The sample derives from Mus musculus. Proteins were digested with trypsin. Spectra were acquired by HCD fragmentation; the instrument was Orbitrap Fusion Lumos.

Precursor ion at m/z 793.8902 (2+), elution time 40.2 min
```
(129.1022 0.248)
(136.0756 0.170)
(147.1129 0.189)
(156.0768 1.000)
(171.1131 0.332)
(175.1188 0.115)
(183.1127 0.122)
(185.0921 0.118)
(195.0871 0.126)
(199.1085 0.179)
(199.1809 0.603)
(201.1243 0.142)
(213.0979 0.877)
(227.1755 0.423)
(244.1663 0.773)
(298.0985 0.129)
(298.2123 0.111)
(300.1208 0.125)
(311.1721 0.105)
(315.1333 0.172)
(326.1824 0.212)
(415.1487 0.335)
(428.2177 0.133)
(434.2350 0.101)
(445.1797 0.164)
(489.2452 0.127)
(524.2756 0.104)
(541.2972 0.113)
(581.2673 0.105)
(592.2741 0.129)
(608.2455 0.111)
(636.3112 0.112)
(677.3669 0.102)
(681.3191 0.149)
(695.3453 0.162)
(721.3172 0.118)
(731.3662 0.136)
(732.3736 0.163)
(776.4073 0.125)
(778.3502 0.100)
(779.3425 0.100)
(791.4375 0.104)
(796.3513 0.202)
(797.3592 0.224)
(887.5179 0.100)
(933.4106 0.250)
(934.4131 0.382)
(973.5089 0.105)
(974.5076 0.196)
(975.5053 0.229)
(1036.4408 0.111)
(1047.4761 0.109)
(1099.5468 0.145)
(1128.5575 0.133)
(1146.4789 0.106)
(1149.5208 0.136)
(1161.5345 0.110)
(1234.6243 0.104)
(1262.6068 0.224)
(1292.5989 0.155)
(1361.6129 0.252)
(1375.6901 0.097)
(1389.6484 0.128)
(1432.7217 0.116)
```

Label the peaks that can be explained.
| m/z | ion |
|---|---|
| 156.0768 | y1 |
| 213.0979 | y2 |
| 326.1824 | y3 |
| 489.2452 | y4 |
| 636.3112 | y5 |
| 796.3513 | y6 |
| 933.4106 | y7 |
| 227.1755 | b2 |
| 298.2123 | b3 |
| 541.2972 | b5 |
| 791.4375 | b7 |
| 195.0871 | y2-18 |
| 524.2756 | b5-17 |
| 199.1809 | a2 |
| 136.0756 | Imm-Y |

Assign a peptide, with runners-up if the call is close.
LLAENIHC[+57.0215]FYLGH
Probability correct: 0.99

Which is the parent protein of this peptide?
Long-chain fatty acid transport protein 5 (Slc27a5, Q4LDG0), residues 241 to 253.

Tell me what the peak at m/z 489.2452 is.
That's y4 at m/z 489.2452, in other words the last 4 residues (YLGH), charge 1+.